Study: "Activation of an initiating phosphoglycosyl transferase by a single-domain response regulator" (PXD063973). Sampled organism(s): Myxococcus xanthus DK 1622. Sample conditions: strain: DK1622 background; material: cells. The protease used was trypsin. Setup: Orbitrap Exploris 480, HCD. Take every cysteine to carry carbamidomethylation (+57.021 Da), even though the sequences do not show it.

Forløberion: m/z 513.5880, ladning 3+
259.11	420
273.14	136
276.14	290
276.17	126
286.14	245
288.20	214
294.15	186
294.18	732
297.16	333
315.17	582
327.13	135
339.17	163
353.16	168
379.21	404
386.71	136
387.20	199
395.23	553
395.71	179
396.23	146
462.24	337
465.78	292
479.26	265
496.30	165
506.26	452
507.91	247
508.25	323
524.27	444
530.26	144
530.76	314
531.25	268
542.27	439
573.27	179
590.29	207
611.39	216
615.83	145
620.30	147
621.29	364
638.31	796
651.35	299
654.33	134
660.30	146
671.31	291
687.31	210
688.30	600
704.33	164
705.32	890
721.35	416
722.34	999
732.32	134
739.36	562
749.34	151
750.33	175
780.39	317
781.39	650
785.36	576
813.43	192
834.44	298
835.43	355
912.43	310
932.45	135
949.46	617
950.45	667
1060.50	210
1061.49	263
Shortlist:
1. GKEFQDIT(-h2o)NETFK 0.85
PTMs: dehydration on T8; Formula: C69H103N17O23; Calculated mass: 1537.7413 Da; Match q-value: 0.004; Observed mass: 1537.742 Da; Stretches of unproven order: G1-E3, F12-K13
Fragment matches: 276.14 -> internal-FQ, 276.17 -> y2-H2O, 294.18 -> y2, 297.16 -> b3-H2O, 315.17 -> b3, 327.13 -> internal-T(-h2o)NE, 353.16 -> b6^2, 395.23 -> y3, 462.24 -> b4, 506.26 -> y4-H2O, 507.91 -> prec-NH3^3, 508.25 -> b9^2, 524.27 -> y4, 530.26 -> y9-H2O^2, 530.76 -> y9-NH3^2, 573.27 -> b5-NH3, 590.29 -> b5, 620.30 -> y5-H2O, 621.29 -> y5-NH3, 638.31 -> y5, 687.31 -> b6-H2O, 688.30 -> b6-NH3, 704.33 -> y6-NH3, 705.32 -> b6, 721.35 -> y6, 834.44 -> y7, 949.46 -> y8, 1060.50 -> y9-NH3